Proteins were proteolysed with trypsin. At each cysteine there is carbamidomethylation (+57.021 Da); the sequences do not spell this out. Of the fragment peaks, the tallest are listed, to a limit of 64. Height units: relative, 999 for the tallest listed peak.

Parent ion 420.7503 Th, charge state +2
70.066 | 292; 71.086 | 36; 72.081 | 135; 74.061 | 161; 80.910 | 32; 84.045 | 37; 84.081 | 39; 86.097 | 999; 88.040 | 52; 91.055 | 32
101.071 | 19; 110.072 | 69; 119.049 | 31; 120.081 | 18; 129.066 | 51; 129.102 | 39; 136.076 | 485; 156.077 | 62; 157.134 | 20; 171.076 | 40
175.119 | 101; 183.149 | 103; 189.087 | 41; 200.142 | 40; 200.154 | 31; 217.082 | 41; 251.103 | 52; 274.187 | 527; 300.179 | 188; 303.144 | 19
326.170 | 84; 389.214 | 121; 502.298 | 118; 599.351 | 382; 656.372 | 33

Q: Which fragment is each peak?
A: 86.097: immonium L/I | 274.187: y2 | 599.351: y5 | 70.066: immonium P | 300.179: y5(2+) | 72.081: immonium V | 389.214: y3 | 502.298: y4 | 175.119: y1 | 326.170: internal PID | 88.040: immonium D | 129.066: b2 | 101.071: a2

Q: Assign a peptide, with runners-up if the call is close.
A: AGIPIDVR - 0.99